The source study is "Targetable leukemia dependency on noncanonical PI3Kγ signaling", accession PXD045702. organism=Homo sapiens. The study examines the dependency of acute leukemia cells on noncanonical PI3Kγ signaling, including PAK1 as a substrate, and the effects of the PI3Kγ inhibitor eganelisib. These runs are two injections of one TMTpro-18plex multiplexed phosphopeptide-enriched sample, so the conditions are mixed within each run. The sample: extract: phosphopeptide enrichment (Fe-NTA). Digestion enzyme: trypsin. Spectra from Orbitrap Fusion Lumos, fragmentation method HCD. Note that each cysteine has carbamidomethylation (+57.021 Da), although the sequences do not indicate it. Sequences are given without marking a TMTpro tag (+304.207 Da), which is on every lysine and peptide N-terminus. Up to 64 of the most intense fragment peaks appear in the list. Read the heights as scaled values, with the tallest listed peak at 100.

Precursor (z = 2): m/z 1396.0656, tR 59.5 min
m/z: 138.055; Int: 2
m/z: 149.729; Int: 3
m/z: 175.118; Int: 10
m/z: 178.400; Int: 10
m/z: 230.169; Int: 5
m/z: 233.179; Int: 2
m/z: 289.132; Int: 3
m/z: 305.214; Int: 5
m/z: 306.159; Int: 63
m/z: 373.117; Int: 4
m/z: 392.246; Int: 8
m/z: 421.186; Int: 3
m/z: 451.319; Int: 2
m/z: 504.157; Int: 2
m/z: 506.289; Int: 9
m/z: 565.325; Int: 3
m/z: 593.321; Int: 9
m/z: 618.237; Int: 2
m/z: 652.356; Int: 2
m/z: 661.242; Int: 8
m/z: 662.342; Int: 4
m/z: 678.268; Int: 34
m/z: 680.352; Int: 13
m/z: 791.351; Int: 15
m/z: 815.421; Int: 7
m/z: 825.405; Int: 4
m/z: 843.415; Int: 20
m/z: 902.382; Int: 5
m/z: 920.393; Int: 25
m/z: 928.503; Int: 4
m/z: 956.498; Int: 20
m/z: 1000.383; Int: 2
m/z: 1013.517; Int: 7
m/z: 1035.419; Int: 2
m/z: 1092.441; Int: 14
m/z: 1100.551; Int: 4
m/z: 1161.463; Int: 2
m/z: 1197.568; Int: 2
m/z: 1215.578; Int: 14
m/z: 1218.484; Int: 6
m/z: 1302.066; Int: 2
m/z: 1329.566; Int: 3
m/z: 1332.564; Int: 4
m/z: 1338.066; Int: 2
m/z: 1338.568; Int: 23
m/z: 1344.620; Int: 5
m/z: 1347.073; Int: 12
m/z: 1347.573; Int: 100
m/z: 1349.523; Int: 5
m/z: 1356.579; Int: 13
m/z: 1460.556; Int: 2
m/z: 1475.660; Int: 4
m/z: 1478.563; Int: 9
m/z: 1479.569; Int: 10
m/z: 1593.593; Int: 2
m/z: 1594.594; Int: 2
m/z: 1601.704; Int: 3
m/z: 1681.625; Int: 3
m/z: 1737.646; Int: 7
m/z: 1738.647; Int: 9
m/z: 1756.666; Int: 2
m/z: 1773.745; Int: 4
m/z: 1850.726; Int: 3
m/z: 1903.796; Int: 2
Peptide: SNSSYLGSDEMGS(ph)GDELPCDMR, 0.99
Mods: phosphorylation on S13; Elemental formula: C102[13C]7H173N28[15N]2O47PS3; Monoisotopic mass: 2790.1145 Da; Precursor mass error: +0.8 ppm; Bonds covered: 19 of 21; Protein: Phosphatidylinositol 3,4,5-trisphosphate-dependent Rac exchanger 1 protein (PREX1, Q8TCU6); Organism: Homo sapiens; Order not fixed by the main ion series: G12-S13, P18-C19
Peaks accounted for:
m/z: 138.055; Int: 2 = n/a
m/z: 149.729; Int: 3 = n/a
m/z: 175.118; Int: 10 = y1
m/z: 178.400; Int: 10 = n/a
m/z: 230.169; Int: 5 = n/a
m/z: 233.179; Int: 2 = n/a
m/z: 289.132; Int: 3 = y2-NH3
m/z: 305.214; Int: 5 = whole tag
m/z: 306.159; Int: 63 = y2
m/z: 373.117; Int: 4 = int. PCD
m/z: 392.246; Int: 8 = b1
m/z: 421.186; Int: 3 = y3
m/z: 451.319; Int: 2 = n/a
m/z: 504.157; Int: 2 = int. PCDM
m/z: 506.289; Int: 9 = b2
m/z: 565.325; Int: 3 = a3
m/z: 593.321; Int: 9 = b3
m/z: 618.237; Int: 2 = n/a
m/z: 652.356; Int: 2 = a4
m/z: 661.242; Int: 8 = y5-NH3
m/z: 662.342; Int: 4 = b4-H2O
m/z: 678.268; Int: 34 = y5
m/z: 680.352; Int: 13 = b4
m/z: 791.351; Int: 15 = y6
m/z: 815.421; Int: 7 = a5
m/z: 825.405; Int: 4 = b5-H2O
m/z: 843.415; Int: 20 = b5
m/z: 902.382; Int: 5 = y7-H2O
m/z: 920.393; Int: 25 = y7
m/z: 928.503; Int: 4 = a6
m/z: 956.498; Int: 20 = b6
m/z: 1000.383; Int: 2 = n/a
m/z: 1013.517; Int: 7 = b7
m/z: 1035.419; Int: 2 = y8
m/z: 1092.441; Int: 14 = y9
m/z: 1100.551; Int: 4 = b8
m/z: 1161.463; Int: 2 = y10-H3PO4
m/z: 1197.568; Int: 2 = b9-H2O
m/z: 1215.578; Int: 14 = b9
m/z: 1218.484; Int: 6 = y11-H3PO4
m/z: 1302.066; Int: 2 = n/a
m/z: 1329.566; Int: 3 = n/a
m/z: 1332.564; Int: 4 = n/a
m/z: 1338.066; Int: 2 = n/a
m/z: 1338.568; Int: 23 = n/a
m/z: 1344.620; Int: 5 = b10
m/z: 1347.073; Int: 12 = precursor-H3PO4 2+
m/z: 1347.573; Int: 100 = n/a
m/z: 1349.523; Int: 5 = y12-H3PO4
m/z: 1356.579; Int: 13 = n/a
m/z: 1460.556; Int: 2 = n/a
m/z: 1475.660; Int: 4 = b11
m/z: 1478.563; Int: 9 = y13-H3PO4
m/z: 1479.569; Int: 10 = y13-H3PO4 13C
m/z: 1593.593; Int: 2 = y14-H3PO4
m/z: 1594.594; Int: 2 = y14-H3PO4 13C
m/z: 1601.704; Int: 3 = b13-H3PO4
m/z: 1681.625; Int: 3 = n/a
m/z: 1737.646; Int: 7 = y16-H3PO4
m/z: 1738.647; Int: 9 = y16-H3PO4 13C
m/z: 1756.666; Int: 2 = n/a
m/z: 1773.745; Int: 4 = b15-H3PO4
m/z: 1850.726; Int: 3 = y17-H3PO4
m/z: 1903.796; Int: 2 = n/a